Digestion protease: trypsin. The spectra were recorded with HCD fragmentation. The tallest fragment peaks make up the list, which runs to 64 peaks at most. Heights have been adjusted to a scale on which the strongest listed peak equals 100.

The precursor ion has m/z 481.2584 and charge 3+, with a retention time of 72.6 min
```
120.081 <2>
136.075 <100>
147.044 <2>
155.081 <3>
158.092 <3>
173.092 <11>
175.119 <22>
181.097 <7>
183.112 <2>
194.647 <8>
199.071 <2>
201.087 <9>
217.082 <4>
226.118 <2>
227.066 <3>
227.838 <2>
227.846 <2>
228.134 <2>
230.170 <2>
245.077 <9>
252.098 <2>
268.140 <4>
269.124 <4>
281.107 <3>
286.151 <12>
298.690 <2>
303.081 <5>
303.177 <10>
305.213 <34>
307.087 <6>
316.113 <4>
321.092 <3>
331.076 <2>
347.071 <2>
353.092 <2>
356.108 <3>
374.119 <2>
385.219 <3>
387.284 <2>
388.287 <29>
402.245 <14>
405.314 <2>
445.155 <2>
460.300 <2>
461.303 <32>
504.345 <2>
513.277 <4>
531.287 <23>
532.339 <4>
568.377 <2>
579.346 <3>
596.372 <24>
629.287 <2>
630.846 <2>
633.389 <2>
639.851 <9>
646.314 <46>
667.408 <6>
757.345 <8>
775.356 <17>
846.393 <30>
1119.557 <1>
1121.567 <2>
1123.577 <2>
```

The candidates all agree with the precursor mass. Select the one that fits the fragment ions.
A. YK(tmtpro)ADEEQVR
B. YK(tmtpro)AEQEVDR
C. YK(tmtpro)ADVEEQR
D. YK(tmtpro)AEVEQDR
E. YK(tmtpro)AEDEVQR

Pick E, YK(tmtpro)AEDEVQR.

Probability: 0.99
Peak identities:
* 136.08 = Y immonium
* 646.31 = y5
* 305.21 = tag ion
* 846.39 = y7
* 596.37 = b2
* 531.29 = y4
* 175.12 = y1
* 775.36 = y6
* 402.25 = y3
* 286.15 = y2-NH3
* 173.09 = internal-AE-CO
* 303.18 = y2
* 639.85 = y8^2
* 201.09 = internal-AE
* 245.08 = internal-ED
* 757.35 = y6-H2O
* 667.41 = b3
* 513.28 = y4-H2O
* 316.11 = internal-AED
* 217.08 = internal-ED-CO
* 158.09 = y1-NH3
* 579.35 = b2-NH3
* 227.07 = internal-ED-H2O
* 356.11 = internal-EDE-H2O
* 385.22 = y3-NH3
* 228.13 = internal-VQ
* 504.35 = internal-K(tmtpro)A
* 629.29 = y5-NH3
* 298.69 = b2^2
* 568.38 = a2
* 445.16 = internal-AEDE
* 633.39 = internal-K(tmtpro)AE
* 374.12 = internal-EDE
* 1121.57 = b7-H2O
* 630.85 = y8-H2O^2